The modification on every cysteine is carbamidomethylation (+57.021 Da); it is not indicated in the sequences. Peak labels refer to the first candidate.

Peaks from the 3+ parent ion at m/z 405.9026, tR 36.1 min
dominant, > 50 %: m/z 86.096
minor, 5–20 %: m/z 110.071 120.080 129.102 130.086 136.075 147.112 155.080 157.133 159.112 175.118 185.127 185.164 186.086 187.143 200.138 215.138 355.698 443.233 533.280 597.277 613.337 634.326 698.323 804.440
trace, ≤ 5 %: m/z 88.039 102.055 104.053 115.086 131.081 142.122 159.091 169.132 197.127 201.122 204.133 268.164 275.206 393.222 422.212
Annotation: 86.096 (imm(L/I)); 88.039 (imm(D)); 102.055 (imm(E)); 129.102 (y(1)-H2O); 130.086 (y(1)-NH3); 147.112 (y(1)); 157.133 (a(2)); 185.127 (b(2)); 275.206 (y(2)); 804.440 (y(7))
Match: LANIDEATLKK (prob. 0.90)
Explained intensity: 45%; Backbone bonds with an ion: 4 of 10; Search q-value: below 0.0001; Taxon: Sparus aurata; Order not fixed by the main ion series: L1-A2, N3-I4, D5-L9

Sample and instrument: Sample: Sparus aurata. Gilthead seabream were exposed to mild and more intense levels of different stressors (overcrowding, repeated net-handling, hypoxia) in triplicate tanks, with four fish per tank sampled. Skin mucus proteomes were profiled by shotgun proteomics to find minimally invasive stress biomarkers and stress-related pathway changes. Sample details: material: skin mucus; treatment: hypoxia. enzyme=trypsin. The mass spectrometer was Q Exactive.